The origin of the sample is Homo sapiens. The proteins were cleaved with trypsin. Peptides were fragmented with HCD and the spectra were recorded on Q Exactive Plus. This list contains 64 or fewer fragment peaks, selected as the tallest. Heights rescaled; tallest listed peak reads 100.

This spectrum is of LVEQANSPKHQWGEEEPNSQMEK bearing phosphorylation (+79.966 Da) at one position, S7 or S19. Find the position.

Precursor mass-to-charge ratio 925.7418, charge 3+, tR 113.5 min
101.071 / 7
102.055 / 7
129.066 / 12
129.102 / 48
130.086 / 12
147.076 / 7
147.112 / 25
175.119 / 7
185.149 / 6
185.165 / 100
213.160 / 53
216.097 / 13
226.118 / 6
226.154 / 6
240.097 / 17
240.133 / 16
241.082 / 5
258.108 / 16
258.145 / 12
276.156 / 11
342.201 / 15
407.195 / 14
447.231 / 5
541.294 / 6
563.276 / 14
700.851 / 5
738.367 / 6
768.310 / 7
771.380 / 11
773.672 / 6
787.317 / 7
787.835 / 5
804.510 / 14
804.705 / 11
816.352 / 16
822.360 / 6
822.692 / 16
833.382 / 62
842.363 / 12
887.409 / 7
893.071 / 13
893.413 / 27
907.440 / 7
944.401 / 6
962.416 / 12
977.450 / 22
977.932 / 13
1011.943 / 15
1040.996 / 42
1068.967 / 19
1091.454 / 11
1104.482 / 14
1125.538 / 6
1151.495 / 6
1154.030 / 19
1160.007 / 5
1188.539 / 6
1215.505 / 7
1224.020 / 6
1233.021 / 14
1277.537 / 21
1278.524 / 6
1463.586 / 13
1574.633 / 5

A modification at S7 accounts for y7 at 833.382, y16^2 at 977.450 and y11 at 1277.537, whereas one at S19 does not. The peptide is LVEQANS(ph)PKHQWGEEEPNSQMEK, with the modification on S7.

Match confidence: almost certain
Peaks accounted for:
  185.165 a2
  833.382 y7
  213.160 b2
  129.102 y1-18
  893.413 prec-98^3 iso1
  147.112 y1
  977.450 y16^2
  1277.537 y11
  1068.967 b18-17^2
  240.097 internal EQ-18
  258.108 internal EQ
  816.352 y7-17
  342.201 b3
  1011.943 b17-17^2
  1104.482 y19-98^2
  1233.021 y21-98^2
  407.195 y3
  893.071 prec-98^3
  216.097 internal SQ
  1463.586 y12
  130.086 y1-17
  962.416 y8
  258.145 y2-18
  276.156 y2
  1091.454 y9
  102.055 immonium E
  101.071 immonium Q
  944.401 y8-18
  541.294 b5
  226.154 internal PK
  1574.633 y13-17
  787.835 y13-17^2
  700.851 b12-98^2